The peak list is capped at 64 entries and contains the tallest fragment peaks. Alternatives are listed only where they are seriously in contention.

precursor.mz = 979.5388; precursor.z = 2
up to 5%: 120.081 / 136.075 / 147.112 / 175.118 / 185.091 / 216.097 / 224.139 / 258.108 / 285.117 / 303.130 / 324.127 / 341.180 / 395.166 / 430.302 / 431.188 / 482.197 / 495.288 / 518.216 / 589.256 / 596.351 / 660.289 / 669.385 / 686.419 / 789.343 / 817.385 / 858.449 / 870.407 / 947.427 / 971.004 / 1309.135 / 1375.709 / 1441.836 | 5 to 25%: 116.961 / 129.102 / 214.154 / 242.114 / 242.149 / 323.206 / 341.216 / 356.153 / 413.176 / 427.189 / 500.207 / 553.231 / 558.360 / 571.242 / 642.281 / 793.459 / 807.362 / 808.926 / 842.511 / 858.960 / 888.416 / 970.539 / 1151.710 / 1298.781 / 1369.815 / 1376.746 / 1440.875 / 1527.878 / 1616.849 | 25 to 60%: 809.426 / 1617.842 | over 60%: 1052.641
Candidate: GSASGASAAFVPLGVQGAGILK
Confidence in the match: confident
PTMs: none | Monoisotopic mass: 1957.0633 Da | Precursor error: -0.1 ppm | Observed mass: 1957.063 Da
Interpreted peaks:
120.081 → immonium F
129.102 → y1-18
147.112 → y1
216.097 → b3
242.149 → int. AGI
285.117 → b4-18
303.130 → b4
413.176 → b6-18
430.302 → y4
431.188 → b6
495.288 → int. PLGVQ
500.207 → b7-18
518.216 → b7
558.360 → y6
571.242 → b8-18
589.256 → b8
642.281 → b9-18
660.289 → b9
669.385 → y7-17
686.419 → y7
789.343 → b10-18
807.362 → b10
842.511 → y9
888.416 → b11-18
970.539 → precursor-18^2
1052.641 → y11
1151.710 → y12
1298.781 → y13
1369.815 → y14
1527.878 → y16

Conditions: Material from Marchantia polymorpha was analysed. Conditions of this sample: run type: fraction series; material: thallus with rhizoids; pooled conditions: Tak-1, Tak-2, Mpfer-1, Mpmri-1; extract: strong cation exchange fractionation; fraction: SCX fraction 6. Proteins were digested with trypsin. The fragmentation method was HCD, and the measurements were made on Q Exactive Plus.